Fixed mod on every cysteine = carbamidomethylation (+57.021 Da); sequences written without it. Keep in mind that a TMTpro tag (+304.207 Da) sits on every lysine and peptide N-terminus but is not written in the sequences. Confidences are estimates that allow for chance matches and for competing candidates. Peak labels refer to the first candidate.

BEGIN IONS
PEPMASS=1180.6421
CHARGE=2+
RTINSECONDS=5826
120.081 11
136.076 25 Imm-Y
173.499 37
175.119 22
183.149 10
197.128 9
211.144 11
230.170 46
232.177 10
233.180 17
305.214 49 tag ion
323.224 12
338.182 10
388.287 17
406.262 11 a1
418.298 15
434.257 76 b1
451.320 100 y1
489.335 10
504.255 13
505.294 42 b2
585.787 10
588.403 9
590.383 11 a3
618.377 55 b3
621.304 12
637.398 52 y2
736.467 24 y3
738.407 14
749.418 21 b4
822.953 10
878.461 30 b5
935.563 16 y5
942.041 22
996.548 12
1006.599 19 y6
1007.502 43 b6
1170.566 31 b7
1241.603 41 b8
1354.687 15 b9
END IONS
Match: EALMEEYAIAAQVWK 0.99
PTMs: only the fixed ones | Theoretical neutral mass: 2359.2743 Da | Share of listed intensity explained: 66% | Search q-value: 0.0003 | Source protein: AMP deaminase 3 (Ampd3, O09178) | Observed mass: 2359.270 Da

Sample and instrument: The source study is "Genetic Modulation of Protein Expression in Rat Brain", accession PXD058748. Sample: Rattus norvegicus. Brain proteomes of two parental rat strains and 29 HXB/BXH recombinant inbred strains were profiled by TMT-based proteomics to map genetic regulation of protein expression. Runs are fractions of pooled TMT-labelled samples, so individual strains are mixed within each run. Experimental condition: material: whole brain. Digestion: trypsin. The instrument in this experiment was Orbitrap Fusion; ions were fragmented by HCD.